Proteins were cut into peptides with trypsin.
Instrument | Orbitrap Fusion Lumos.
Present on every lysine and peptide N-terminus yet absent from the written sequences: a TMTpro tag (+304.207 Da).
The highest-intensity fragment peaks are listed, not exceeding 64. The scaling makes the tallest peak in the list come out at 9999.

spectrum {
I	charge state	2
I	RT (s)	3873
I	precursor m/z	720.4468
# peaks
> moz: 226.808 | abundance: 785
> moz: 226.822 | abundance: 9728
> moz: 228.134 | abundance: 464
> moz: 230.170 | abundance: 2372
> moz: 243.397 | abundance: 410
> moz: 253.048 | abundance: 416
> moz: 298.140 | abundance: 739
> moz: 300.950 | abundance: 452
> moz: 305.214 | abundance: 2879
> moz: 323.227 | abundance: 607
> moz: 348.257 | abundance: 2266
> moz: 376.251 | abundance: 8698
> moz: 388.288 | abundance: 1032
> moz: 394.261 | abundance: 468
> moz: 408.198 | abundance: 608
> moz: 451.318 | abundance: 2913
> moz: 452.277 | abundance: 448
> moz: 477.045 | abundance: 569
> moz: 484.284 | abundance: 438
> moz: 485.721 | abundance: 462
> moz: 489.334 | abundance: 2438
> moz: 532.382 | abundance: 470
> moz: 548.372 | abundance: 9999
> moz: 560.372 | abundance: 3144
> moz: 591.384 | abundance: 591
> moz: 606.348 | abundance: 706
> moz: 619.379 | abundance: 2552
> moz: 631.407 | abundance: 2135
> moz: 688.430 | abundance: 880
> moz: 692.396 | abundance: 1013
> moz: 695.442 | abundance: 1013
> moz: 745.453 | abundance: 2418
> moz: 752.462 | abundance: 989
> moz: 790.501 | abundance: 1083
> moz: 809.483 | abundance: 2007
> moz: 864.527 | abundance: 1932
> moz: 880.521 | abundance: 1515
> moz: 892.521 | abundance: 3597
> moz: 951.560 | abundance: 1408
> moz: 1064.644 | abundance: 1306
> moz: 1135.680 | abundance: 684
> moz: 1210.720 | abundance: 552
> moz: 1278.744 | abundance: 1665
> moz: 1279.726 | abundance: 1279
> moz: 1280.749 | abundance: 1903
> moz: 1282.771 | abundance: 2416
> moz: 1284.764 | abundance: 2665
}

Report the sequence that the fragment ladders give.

The precursor m/z of 720.4468 at charge 2+ translates to a neutral mass of 1438.879 Da.

Start at 19.018 (water plus a proton) and follow the y series from the C-terminus:
y1 451.318: +432.300 = K(+304.21)
y2 548.372: +97.054 = P
y3 695.442: +147.070 = F
y4 752.462: +57.020 = G
y5 809.483: +57.021 = G
y6 880.521: +71.038 = A
y7 951.560: +71.039 = A
y8 1064.644: +113.084 = L/I
End of the y ladder to MH+: 375.24 = A with the terminal +304.21

b series, reading in from the N-terminus, initial value a proton (1.007):
b1 376.251: +375.244 = A with the terminal +304.21
b2 489.334: +113.083 = L/I
b3 560.372: +71.038 = A
b4 631.407: +71.035 = A
b5 688.430: +57.023 = G
b6 745.453: +57.023 = G
b7 892.521: +147.068 = F
Remaining mass between the last b ion and MH+ - H2O: 529.35 = perhaps K(+304.21) + P (order unknown)

It matches ALAAGGFPK, which is 1438.879 Da by calculation. The masses do not tell L from I, so that choice is not read from the ladders.

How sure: very strong, 99%
Labelled peaks: 548.372 (y2), 376.251 (b1), 892.521 (b7), 560.372 (b3), 451.318 (y1), 305.214 (intact tag), 489.334 (b2), 745.453 (b6), 348.257 (a1), 631.407 (b4), 809.483 (y5), 864.527 (a7), 880.521 (y6), 951.560 (y7), 1064.644 (y8), 695.442 (y3), 752.462 (y4), 688.430 (b5), 532.382 (a3)